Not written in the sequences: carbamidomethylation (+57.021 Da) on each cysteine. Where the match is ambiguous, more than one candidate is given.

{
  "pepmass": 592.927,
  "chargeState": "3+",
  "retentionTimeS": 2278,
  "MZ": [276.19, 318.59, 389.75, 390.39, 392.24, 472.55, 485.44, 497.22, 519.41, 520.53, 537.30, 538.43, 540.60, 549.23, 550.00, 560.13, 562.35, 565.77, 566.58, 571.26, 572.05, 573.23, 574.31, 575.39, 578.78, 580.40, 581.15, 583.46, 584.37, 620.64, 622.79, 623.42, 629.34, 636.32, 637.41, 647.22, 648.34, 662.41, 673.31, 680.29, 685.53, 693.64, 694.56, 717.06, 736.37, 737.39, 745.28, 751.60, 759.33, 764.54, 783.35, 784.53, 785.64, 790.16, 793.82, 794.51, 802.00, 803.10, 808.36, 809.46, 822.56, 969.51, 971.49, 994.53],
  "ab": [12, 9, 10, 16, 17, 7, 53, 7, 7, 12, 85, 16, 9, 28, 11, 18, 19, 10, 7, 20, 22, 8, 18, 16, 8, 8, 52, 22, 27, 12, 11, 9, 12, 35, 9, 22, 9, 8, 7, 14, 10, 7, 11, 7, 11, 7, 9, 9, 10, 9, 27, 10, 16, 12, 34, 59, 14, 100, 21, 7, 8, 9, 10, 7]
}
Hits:
1. TADGSTFGAWM[Oxidation]VM[Oxidation]NTR: 99%
Formula: C74H113N21O26S2
Calculated monoisotopic mass: 1775.7607 Da
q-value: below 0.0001
Identified fragments: 276.19 (y_2) | 392.24 (y_6 2+) | 485.44 (y_7 2+) | 537.30 (y_4) | 538.43 (y_4 iso1) | 549.23 (y_9 2+) | 562.35 (b_11-H2O 2+) | 571.26 (b_11 2+) | 622.79 (y_10 2+) | 636.32 (y_5) | 637.41 (y_5 iso1) | 662.41 (b_7-H2O) | 673.31 (y_11 2+) | 680.29 (b_7) | 694.56 (b_13 2+) | 717.06 (y_12 2+) | 745.28 (y_13 2+) | 751.60 (b_14 2+) | 783.35 (y_6) | 784.53 (y_6 iso1) | 802.00 (b_15 2+) | 803.10 (y_14 2+) | 808.36 (b_9) | 809.46 (b_9 iso1) | 969.51 (y_7) | 994.53 (b_10)

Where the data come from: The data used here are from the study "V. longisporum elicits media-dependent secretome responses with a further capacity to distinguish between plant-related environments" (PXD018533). Organism(s): Verticillium longisporum. The sample: strain: Vl43; material: culture supernatant (exoproteome); medium: simulated xylem medium; time: 4 days in test medium after 4 days pre-culture. Peptides were generated by digestion with trypsin. MS instrument: LTQ Orbitrap Velos | fragmentation: CID. Fragment m/z values are accurate only to about 0.5.